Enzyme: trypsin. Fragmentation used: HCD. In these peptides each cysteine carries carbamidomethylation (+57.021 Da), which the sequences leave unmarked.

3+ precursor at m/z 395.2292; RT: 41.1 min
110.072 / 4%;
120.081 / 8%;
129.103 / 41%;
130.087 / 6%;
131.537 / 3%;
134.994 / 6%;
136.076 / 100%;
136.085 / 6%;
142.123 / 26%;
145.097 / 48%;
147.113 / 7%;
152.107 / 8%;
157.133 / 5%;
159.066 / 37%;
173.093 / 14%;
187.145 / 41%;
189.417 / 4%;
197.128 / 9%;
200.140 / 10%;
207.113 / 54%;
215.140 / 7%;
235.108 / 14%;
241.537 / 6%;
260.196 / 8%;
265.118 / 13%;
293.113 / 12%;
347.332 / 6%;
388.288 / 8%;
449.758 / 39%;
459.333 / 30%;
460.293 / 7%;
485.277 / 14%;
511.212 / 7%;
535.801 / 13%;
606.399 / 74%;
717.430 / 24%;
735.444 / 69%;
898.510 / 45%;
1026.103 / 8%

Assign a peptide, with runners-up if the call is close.
LTAYEFAKLK (99%)

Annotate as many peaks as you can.
147.11 [y(1)], 260.20 [y(2)], 459.33 [y(4)], 606.40 [y(5)], 735.44 [y(6)], 898.51 [y(7)], 449.76 [y(7)++], 485.28 [y(8)++], 535.80 [y(9)++], 215.14 [b(2)], 129.10 [y(1)-H2O], 130.09 [y(1)-NH3], 717.43 [y(6)-H2O], 197.13 [b(2)-H2O], 187.15 [a(2)], 145.10 [internal-TA-CO], 173.09 [internal-TA], 200.14 [internal-AK], 207.11 [internal-AY-CO], 235.11 [internal-AY], 265.12 [internal-YE-CO], 293.11 [internal-YE], 460.29 [internal-FAKL], 120.08 [imm. F], 136.08 [imm. Y]